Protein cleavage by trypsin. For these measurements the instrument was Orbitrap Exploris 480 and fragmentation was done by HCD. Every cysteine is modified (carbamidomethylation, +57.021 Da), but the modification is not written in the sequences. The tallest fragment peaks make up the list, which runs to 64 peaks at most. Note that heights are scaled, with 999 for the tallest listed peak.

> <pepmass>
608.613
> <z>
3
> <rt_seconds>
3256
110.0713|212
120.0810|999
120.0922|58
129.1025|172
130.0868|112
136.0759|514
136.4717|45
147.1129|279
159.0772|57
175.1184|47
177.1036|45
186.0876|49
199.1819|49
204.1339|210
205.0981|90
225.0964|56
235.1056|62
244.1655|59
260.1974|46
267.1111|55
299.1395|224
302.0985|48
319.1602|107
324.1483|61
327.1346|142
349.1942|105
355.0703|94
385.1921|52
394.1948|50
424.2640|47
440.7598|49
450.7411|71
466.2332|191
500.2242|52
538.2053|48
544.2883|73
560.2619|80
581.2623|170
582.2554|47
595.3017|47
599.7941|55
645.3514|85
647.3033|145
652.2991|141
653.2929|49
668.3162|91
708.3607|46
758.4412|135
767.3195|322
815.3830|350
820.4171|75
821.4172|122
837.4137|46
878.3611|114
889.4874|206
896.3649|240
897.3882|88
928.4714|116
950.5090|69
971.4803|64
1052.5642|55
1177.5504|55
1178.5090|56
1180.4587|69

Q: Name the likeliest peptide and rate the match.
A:
- FGAFHSPALEDADFDGK, probability 0.99

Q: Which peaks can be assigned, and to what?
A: 147.1129 (y1+); 204.1339 (y2+); 319.1602 (y3+); 466.2332 (y4+); 581.2623 (y5+); 652.2991 (y6+); 767.3195 (y7+); 896.3649 (y8+); 1177.5504 (y11+); 205.0981 (b2+); 560.2619 (b5+); 647.3033 (b6+); 324.1483 (b6++); 815.3830 (b8+); 928.4714 (b9+); 129.1025 (y1-H2O+); 130.0868 (y1-NH3+); 878.3611 (y8-H2O+); 177.1036 (a2+); 225.0964 (int HS); 302.0985 (int DAD); 110.0713 (H immonium); 120.0810 (F immonium)

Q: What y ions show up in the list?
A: y1, y2, y3, y4, y5, y6, y7, y8 and y11.

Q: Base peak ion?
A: m/z 120.0810: F immonium, the immonium ion of phenylalanine.

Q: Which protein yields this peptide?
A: EH domain-containing protein 2 (EHD2, Q9NZN4), residues 42 to 58.